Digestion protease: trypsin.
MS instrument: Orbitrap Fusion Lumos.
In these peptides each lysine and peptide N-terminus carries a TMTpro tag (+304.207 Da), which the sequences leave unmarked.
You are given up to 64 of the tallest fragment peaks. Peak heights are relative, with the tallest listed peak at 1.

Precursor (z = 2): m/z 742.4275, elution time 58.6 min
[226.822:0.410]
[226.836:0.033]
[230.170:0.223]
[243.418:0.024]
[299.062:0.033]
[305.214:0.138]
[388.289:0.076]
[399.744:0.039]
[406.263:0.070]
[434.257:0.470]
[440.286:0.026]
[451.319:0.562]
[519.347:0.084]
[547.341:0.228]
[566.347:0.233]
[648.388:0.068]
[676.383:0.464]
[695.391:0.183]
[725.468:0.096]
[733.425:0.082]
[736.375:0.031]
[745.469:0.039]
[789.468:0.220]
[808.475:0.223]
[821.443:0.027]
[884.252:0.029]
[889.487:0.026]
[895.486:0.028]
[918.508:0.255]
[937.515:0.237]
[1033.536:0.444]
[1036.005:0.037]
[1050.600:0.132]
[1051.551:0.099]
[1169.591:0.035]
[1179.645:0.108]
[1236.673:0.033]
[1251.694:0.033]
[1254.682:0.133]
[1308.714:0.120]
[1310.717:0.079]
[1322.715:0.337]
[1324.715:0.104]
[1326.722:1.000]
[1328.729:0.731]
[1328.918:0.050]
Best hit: EIELEDK
Certainty: 99%
Share of listed intensity explained: 50%
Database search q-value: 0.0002
Measured neutral mass: 1482.840 Da
Order taken from the database: none
Peak labels: 451.319 -> y1+ +K, 566.347 -> y2+ +D, 695.391 -> y3+ +E, 808.475 -> y4+ +L, 937.515 -> y5+ +E, 1050.600 -> y6+ +I, 434.257 -> b1+ +E, 547.341 -> b2+ +I, 676.383 -> b3+ +E, 789.468 -> b4+ +L, 918.508 -> b5+ +E, 1033.536 -> b6+ +D, 406.263 -> a1+, 519.347 -> a2+, 648.388 -> a3+, 733.425 -> precursor-H2O++, 305.214 -> cleaved tag